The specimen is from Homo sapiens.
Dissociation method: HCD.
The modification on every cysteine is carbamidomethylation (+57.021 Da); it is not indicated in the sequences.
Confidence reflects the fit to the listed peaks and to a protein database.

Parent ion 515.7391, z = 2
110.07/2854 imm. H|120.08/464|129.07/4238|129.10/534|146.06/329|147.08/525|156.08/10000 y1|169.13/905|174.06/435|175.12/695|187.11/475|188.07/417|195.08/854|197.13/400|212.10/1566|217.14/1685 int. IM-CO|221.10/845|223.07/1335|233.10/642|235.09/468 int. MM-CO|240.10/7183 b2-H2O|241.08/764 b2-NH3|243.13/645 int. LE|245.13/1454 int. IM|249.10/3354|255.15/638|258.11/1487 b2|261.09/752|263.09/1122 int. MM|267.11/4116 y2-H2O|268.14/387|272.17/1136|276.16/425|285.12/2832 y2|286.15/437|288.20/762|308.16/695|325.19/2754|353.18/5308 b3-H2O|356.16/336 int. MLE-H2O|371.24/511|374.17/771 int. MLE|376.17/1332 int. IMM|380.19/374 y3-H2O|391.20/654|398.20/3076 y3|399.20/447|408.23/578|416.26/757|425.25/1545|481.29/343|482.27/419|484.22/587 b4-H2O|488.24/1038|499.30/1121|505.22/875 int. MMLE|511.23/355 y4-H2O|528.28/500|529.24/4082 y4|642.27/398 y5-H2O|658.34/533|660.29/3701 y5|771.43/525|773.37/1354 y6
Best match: EQIMMLEH (almost certain)
Molecular formula: C43H71N11O14S2; Monoisotopic mass: 1029.4623 Da; Mass error: +1.3 ppm; Backbone bonds with an ion: 6 of 7; Protein: Guanylate-binding protein 6 (GBP6, Q6ZN66); Location: 544-551